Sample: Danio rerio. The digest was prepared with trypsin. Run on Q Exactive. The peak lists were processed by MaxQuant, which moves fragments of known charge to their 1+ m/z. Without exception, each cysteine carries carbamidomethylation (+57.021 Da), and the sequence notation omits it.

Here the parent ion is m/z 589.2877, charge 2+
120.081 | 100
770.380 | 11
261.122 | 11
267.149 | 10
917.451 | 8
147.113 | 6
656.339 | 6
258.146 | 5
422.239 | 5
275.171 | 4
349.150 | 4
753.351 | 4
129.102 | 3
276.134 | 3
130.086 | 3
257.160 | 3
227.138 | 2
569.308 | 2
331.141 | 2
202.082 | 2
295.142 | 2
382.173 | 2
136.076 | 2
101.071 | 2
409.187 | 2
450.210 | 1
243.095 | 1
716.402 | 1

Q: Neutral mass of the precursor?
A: It comes to 1176.561 Da, via (m/z − 1.00728) × 2.

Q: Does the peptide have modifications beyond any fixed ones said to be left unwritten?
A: Yes - acetylation on the N-terminus.

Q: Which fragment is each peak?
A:
- y1 +K, 147.113
- y2 +Q, 275.171
- y3 +F, 422.239
- y4 +F, 569.308
- y5 +S, 656.339
- y6 +N, 770.380
- y7 +F, 917.451
- b2 +[+42.0106]-AF, 261.122
- y1-H2O, 129.102
- y1-NH3, 130.086
- y2-H2O, 257.160
- y2-NH3, 258.146
- y6-NH3, 753.351
- int(NS), 202.082
- int(FF-CO), 267.149
- int(FQ), 276.134
- int(FF), 295.142
- int(FNS-H2O), 331.141
- int(FNS), 349.150
- int(SFF), 382.173
- int(FFN), 409.187
- imm. Q, 101.071
- imm. F, 120.081

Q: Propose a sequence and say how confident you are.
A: [+42.0106]-AFFNSFFQK
P(correct): 0.99

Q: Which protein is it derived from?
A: Annexin (anxa1b, A0AB32TWG9), residues 2 to 10.

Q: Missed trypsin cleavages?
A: No missed cleavages.

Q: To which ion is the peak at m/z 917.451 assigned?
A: It is y7 at m/z 917.451: the last 7 residues (FNSFFQK), charge 1+.

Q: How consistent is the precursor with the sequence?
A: Compared with the calculated m/z (589.2875), the error amounts to +0.4 ppm.